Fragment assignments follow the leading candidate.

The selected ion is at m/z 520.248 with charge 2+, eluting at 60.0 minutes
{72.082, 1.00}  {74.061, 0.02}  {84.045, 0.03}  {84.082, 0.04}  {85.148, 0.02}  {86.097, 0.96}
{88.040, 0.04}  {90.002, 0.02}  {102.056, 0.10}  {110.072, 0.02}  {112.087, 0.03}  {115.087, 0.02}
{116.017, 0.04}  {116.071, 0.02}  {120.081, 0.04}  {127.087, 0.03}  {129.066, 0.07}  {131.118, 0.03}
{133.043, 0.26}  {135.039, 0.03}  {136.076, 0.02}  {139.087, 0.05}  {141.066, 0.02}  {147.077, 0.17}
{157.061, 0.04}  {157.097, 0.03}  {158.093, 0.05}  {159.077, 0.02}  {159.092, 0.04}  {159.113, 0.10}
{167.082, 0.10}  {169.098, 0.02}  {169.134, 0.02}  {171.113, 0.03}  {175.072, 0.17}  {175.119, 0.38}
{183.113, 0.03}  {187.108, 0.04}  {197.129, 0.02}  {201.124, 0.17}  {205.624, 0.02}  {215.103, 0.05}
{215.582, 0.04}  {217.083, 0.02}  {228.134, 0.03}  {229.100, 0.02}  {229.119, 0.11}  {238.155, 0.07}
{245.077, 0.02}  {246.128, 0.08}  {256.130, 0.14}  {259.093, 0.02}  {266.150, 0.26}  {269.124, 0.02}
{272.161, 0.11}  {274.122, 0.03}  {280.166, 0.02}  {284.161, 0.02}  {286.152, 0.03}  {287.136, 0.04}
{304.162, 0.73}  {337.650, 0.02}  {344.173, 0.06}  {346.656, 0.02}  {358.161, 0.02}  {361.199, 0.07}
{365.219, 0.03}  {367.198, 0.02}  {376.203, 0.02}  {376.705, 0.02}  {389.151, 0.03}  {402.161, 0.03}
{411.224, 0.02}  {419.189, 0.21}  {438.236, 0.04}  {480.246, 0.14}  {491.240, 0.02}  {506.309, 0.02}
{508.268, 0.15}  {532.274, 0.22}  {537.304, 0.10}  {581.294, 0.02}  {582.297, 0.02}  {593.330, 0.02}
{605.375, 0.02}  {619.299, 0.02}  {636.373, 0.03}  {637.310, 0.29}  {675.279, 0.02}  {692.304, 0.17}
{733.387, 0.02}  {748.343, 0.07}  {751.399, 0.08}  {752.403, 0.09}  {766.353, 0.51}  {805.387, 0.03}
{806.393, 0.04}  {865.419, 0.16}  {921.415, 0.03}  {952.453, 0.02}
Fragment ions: 72.082 -> Imm-V, 766.353 -> y5, 175.119 -> y1, 637.310 -> y4, 175.072 -> b2, 147.077 -> a2, 865.419 -> y6, 508.268 -> y3, 256.130 -> b3-H2O, 102.056 -> Imm-E, 748.343 -> y5-H2O, 361.199 -> y2, 344.173 -> y2-NH3, 158.093 -> y1-NH3, 159.092 -> Imm-W, 120.081 -> Imm-F, 157.061 -> b2-H2O, 84.045 -> Imm-E-H2O, 112.087 -> Imm-R-NH3, 619.299 -> y4-H2O, 491.240 -> y3-NH3, 358.161 -> int VEE, 952.453 -> y7
Peptide matches:
1) SSVEEFWR	0.99
Calculated mass: 1038.4771 Da | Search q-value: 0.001 | Organism: Methanococcus maripaludis | Precursor neutral mass: 1038.481 Da | Residues whose order the peaks leave open: none

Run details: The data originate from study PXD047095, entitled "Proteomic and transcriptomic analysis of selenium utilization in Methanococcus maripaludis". Sample: Methanococcus maripaludis. Sample details: strain: JJ (DSM 2067); genome: CP026606; material: cells; medium: McSe medium. Enzyme used for proteolysis: trypsin. Spectra from Q Exactive, fragmentation method HCD.